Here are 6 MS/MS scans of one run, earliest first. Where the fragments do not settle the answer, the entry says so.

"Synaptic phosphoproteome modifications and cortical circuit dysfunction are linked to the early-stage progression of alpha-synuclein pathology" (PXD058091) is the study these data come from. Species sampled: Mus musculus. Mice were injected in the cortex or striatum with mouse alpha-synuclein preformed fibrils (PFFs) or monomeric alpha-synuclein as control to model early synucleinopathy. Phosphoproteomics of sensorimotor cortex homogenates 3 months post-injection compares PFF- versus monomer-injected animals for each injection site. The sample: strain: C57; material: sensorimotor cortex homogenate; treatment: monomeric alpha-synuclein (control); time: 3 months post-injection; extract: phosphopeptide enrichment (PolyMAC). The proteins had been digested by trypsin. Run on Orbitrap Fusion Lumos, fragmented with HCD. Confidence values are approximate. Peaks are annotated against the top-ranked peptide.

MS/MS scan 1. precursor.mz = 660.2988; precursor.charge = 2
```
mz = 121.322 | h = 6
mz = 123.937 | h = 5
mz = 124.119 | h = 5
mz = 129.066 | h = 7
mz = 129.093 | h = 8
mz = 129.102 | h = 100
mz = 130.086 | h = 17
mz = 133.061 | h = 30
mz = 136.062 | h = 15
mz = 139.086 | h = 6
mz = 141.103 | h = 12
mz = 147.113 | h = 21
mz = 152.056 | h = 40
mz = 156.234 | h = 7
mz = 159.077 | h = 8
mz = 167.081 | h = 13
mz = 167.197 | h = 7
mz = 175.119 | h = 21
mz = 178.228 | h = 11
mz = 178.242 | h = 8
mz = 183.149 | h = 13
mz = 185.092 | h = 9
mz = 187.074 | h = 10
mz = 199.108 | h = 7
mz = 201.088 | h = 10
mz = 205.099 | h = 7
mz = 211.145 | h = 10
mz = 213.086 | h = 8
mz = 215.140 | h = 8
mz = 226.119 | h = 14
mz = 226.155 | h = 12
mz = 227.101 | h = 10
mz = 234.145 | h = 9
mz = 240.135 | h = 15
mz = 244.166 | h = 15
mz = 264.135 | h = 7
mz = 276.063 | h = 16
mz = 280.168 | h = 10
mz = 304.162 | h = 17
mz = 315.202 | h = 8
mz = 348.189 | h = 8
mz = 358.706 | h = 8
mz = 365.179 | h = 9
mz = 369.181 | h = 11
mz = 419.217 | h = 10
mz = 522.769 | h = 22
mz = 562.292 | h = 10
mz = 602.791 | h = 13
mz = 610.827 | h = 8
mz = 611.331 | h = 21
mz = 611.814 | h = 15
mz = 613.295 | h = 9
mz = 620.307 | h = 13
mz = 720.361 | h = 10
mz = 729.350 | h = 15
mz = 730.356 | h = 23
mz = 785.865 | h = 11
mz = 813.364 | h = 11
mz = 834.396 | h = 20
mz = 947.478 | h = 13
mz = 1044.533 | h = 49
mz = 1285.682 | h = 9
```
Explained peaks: 129.102 is y1-H2O+, 130.086 is y1-NH3+, 147.113 is y1+, 276.063 is b2+, 348.189 is y3+, 522.769 is y10++, 602.791 is y11++, 720.361 is y7+, 834.396 is y8+, 947.478 is y9+, 1044.533 is y10+
What it could be:
#1 DC[+57.0215]PLNTEAASNK (prob. 0.99)

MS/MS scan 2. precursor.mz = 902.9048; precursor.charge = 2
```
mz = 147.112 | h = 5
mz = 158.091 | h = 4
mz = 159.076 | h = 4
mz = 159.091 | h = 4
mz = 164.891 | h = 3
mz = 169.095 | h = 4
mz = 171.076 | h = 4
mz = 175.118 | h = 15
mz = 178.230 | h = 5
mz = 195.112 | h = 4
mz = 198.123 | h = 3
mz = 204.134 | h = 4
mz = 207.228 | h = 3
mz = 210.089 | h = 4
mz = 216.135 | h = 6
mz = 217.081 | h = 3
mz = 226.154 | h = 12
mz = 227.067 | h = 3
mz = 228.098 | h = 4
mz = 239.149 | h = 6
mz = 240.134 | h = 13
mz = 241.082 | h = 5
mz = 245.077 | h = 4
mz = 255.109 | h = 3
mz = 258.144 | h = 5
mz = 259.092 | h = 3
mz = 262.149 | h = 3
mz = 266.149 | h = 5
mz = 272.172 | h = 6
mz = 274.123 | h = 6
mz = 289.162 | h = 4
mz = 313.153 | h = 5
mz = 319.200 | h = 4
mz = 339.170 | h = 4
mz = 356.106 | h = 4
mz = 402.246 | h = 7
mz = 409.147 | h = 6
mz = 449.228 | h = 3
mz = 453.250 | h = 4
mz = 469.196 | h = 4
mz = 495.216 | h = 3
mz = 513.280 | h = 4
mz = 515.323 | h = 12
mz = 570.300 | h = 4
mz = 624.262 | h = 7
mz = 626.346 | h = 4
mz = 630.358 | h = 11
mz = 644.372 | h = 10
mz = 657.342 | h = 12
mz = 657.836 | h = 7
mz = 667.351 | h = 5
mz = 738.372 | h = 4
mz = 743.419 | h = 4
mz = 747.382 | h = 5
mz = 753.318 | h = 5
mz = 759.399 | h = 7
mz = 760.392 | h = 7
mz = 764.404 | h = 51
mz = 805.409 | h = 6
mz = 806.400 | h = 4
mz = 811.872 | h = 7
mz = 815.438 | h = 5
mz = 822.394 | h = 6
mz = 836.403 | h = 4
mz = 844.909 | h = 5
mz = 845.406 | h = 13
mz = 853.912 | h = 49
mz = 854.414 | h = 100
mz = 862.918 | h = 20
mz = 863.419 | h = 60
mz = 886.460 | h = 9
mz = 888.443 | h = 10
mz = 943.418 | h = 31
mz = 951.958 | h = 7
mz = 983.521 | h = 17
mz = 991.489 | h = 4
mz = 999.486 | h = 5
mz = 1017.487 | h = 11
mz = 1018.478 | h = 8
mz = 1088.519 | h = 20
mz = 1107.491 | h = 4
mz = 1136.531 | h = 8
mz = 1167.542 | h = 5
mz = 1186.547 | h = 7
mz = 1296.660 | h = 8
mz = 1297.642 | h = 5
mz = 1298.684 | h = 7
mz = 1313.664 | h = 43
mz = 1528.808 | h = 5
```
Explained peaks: 158.091 is y1-NH3+, 159.091 is W immonium, 175.118 is y1+, 262.149 is y2+, 274.123 is b2+, 513.280 is y5+, 570.300 is y6+, 667.351 is y7+, 747.382 is y8-NH3+, 764.404 is y8+, 853.912 is prec-H3PO4++, 943.418 is b8-H3PO4+
What it could be:
#1 LC[+57.0215]WNGSRS[+79.9663]PPGPPGSR (prob. 0.85)

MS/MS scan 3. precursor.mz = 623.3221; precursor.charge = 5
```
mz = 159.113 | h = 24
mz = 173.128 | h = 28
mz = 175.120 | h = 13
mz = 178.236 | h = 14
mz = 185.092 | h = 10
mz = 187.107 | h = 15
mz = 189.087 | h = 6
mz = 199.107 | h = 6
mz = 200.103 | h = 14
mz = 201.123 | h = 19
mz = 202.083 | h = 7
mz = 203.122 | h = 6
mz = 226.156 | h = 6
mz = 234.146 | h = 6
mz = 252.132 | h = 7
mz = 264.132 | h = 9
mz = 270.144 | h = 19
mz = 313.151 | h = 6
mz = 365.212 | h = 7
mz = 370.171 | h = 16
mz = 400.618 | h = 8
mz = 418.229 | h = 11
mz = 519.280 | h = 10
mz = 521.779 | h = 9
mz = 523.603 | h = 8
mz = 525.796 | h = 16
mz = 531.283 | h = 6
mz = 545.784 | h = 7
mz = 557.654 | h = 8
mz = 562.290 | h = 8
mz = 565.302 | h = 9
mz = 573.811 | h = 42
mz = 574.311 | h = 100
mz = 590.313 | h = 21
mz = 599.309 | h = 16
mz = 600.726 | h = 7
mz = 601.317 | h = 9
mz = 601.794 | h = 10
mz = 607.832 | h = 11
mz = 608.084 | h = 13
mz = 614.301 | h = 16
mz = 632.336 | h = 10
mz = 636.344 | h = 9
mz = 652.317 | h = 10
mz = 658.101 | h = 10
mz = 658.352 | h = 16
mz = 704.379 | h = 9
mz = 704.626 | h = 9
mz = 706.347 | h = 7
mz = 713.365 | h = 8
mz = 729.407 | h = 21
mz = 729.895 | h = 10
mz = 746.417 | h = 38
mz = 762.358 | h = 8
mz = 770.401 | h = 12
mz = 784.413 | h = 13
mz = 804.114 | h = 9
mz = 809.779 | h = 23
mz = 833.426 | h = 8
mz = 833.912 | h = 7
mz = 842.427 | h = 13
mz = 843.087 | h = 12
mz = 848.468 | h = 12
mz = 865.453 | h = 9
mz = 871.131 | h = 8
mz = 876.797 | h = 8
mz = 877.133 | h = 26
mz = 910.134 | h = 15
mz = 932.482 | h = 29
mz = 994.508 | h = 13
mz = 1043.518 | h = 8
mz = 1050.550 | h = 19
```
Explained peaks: 173.128 is a2+, 201.123 is b2+, 234.146 is y2+, 270.144 is b3-H2O+, 313.151 is NPT internal, 365.212 is y7++, 418.229 is y4+, 519.280 is y5+, 573.811 is y11-NH3++, 729.407 is y7+, 784.413 is y15-H3PO4++, 842.427 is y23+++, 848.468 is y8-H2O+, 865.453 is b24+++, 994.508 is y19-H3PO4++, 1043.518 is y19++, 1050.550 is y10+
What it could be:
#1 VTSVSNPTIKPHSVPS[+79.9663]HTLPSHPLTPSSK (prob. 0.55)
#2 VTSVSNPTIKPHSVPSHT[+79.9663]LPSHPLTPSSK (prob. 0.25)

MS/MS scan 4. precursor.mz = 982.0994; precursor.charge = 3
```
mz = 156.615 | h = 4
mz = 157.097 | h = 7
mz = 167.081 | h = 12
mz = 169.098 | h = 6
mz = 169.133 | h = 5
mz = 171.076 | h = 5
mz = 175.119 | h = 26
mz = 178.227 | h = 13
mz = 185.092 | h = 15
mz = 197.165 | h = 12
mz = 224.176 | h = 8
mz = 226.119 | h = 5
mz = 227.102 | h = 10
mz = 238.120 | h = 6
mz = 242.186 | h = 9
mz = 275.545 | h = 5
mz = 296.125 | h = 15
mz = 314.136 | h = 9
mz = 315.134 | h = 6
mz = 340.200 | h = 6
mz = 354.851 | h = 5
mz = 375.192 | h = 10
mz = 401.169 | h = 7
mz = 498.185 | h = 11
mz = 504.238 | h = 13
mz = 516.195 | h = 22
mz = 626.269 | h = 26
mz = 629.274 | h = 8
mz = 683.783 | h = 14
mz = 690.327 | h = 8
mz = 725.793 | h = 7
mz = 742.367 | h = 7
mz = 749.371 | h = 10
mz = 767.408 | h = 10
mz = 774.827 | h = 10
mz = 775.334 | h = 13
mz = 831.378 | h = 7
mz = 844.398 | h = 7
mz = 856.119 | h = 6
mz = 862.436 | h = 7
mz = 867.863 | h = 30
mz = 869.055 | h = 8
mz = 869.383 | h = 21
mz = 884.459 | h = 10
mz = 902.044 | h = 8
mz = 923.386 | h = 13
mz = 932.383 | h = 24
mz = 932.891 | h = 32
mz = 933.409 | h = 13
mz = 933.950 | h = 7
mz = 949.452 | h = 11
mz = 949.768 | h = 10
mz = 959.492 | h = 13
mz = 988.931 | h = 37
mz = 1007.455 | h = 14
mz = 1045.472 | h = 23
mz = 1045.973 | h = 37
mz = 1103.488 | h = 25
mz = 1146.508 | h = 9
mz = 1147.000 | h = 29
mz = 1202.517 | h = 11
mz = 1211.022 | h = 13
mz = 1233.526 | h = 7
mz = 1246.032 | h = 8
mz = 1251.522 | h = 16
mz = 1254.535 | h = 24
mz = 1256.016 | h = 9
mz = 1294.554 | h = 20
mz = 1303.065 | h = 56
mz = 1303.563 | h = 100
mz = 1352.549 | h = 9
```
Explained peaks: 175.119 is y1+, 224.176 is b2-H2O+, 242.186 is b2+, 296.125 is PSE-H2O internal, 314.136 is PSE internal, 375.192 is y6++, 401.169 is PSES internal, 504.238 is y8++, 516.195 is PSESD internal, 626.269 is y10++, 629.274 is PSESDL internal, 683.783 is y11++, 749.371 is y6+, 774.827 is y13-H3PO4++, 775.334 is y13-H3PO4++ iso1, 867.863 is y15-H3PO4++, 932.383 is y16-H3PO4++, 932.891 is y16-H3PO4++ iso1, 949.452 is prec-H3PO4+++, 988.931 is y17-H3PO4++, 1007.455 is y8+, 1045.472 is y18-H3PO4++, 1045.973 is y18-H3PO4++ iso1, 1146.508 is y20-H3PO4++, 1211.022 is y21-H3PO4++, 1233.526 is y10-H2O+, 1251.522 is y10+, 1254.535 is y22-H3PO4++, 1303.065 is y23-H3PO4++, 1303.563 is y23-H3PO4++ iso1
What it could be:
#1 KLPSESDLLEGEVT[+79.9663]DEDEEAEMSRR (prob. 0.99)

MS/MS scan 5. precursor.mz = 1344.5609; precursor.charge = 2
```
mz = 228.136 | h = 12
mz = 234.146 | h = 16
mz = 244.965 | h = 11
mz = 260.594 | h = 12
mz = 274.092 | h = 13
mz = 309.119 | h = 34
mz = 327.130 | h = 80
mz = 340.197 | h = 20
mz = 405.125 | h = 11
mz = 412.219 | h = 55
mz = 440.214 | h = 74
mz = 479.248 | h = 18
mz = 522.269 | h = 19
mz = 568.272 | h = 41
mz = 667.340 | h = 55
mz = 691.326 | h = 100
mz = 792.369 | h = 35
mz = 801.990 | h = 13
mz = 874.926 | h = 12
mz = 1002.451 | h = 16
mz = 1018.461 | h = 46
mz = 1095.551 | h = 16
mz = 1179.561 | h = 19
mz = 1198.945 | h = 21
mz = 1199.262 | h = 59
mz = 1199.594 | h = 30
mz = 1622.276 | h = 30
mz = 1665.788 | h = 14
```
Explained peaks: 228.136 is QV internal, 234.146 is y2+, 309.119 is b3-H2O+, 327.130 is b3+, 412.219 is a4+, 440.214 is b4+, 479.248 is y5+, 568.272 is b5+, 667.340 is b6+, 691.326 is y7+, 792.369 is y8+, 1018.461 is y10+
What it could be:
#1 [-17.0265]-QSQIQVFEDGADTTS[+79.9663]PETPDSSASK (prob. 0.75)
#2 [-17.0265]-QSQIQVFEDGADT[+79.9663]TSPETPDSSASK (prob. 0.10)
#3 [-17.0265]-QSQIQVFEDGADTT[+79.9663]SPETPDSSASK (prob. 0.05)

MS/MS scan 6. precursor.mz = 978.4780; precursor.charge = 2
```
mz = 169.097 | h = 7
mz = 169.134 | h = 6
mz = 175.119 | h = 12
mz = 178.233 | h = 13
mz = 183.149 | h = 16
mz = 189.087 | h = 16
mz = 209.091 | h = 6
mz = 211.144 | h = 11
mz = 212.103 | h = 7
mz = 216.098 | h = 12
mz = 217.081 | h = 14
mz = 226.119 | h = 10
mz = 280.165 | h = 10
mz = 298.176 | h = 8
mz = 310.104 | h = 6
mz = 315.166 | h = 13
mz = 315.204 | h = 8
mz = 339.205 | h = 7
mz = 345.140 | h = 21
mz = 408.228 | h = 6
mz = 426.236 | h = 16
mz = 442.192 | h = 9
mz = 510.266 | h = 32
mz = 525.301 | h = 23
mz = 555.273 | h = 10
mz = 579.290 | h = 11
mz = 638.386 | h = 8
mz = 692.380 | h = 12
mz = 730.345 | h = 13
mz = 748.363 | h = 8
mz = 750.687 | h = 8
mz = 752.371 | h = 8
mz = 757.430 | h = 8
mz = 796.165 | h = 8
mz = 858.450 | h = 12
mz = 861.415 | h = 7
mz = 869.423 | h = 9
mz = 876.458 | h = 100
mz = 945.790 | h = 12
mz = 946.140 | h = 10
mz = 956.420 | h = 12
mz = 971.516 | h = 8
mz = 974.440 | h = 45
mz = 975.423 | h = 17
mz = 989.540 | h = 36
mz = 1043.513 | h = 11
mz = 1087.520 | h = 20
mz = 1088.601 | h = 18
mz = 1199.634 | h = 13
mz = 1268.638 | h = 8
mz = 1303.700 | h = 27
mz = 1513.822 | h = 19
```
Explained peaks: 183.149 is PL-CO internal, 189.087 is a2+, 211.144 is PL internal, 216.098 is SQ internal, 217.081 is b2+, 226.119 is QP internal, 280.165 is PLS-H2O internal, 298.176 is PLS internal, 315.166 is SQV internal, 345.140 is b3+, 426.236 is QPLS internal, 442.192 is b4+, 510.266 is y4+, 525.301 is PLSQV internal, 555.273 is b5+, 579.290 is y5-H3PO4+, 638.386 is PLSQVL internal, 692.380 is y6-H3PO4+, 757.430 is y14-H3PO4++, 869.423 is b8+, 876.458 is y8-H3PO4+, 956.420 is y8-H2O+, 974.440 is y8+, 989.540 is y9-H3PO4+, 1087.520 is y9+, 1088.601 is y10-H3PO4+, 1303.700 is y12-H3PO4+, 1513.822 is y14-H3PO4+
What it could be:
#1 SEQPLSQVLPSLS[+79.9663]PEHK (prob. 0.98)